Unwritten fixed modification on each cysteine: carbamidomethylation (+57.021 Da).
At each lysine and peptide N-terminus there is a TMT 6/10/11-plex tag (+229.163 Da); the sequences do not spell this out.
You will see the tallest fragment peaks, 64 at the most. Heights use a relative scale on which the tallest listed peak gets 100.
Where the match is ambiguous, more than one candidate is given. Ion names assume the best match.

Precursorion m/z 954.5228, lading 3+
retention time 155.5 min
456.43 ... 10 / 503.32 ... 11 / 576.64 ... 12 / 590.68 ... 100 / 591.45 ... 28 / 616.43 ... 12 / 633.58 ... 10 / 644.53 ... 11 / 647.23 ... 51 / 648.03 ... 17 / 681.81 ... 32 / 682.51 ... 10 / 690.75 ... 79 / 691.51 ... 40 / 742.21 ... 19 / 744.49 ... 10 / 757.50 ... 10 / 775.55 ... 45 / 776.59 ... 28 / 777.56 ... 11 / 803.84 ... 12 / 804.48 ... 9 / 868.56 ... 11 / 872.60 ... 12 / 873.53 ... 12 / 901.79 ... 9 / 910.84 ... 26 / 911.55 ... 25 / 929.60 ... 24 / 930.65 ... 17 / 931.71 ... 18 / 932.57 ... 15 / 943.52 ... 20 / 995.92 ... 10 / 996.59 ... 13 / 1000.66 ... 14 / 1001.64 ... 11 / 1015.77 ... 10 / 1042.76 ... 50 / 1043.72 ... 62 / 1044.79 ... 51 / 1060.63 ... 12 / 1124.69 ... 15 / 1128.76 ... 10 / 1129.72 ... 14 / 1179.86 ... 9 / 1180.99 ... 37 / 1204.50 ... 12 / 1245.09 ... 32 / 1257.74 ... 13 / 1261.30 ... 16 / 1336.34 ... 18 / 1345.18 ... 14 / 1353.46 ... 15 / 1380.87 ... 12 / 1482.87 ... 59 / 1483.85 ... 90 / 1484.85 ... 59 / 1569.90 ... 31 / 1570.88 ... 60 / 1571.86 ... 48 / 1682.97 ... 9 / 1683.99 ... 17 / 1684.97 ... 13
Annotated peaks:
503.32,y4
616.43,y5 +L
744.49,y6 +Q
1000.66,y8 +QQ
1128.76,y9 +Q
1482.87,y12 +PEQ
742.21,y12(2+)
1569.90,y13 +S
1682.97,y14 +L
910.84,y15(2+) +H
456.43,b2 +LI
644.53,b4 +ST
775.55,b5 +M
929.60,b7 +PG
1042.76,b8 +I
1179.86,b9 +H
590.68,b9(2+)
647.23,b10(2+) +L
690.75,b11(2+) +S
803.84,b13(2+) +PE
931.71,b15(2+) +QQ
757.50,b5-H2O
911.55,b7-H2O
872.60,y7 or b6
995.92,b16(2+) or y17(2+)
776.59,b5 13C
930.65,b7 13C
1001.64,y8 13C
Ranking:
1. LISTMPGIHLSPEQQQQQLQSLR - confident
Calculated mass: 2860.5432 Da
Bond coverage: 14 of 22
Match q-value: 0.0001
Source protein: Mediator of RNA polymerase II transcription subunit 9 (MED9, Q9NWA0)
Stretches of unproven order: L1-I2, S3-T4, P6-G7, P12-E13, Q20-R23

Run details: The origin of the sample is Homo sapiens. Recorded for this sample: run type: fraction series; strain: Jurkat; material: cells; health: T-cell acute lymphoblastic leukemia cell line; time: 4 hours; tmt channels: vehicle (DMSO) x3, ALV1 1 µM, ALV2 1 µM; fraction: 12. enzyme=trypsin. Instrument and fragmentation method: Orbitrap Fusion Lumos, CID. Expect fragment mass errors of up to 0.5 m/z.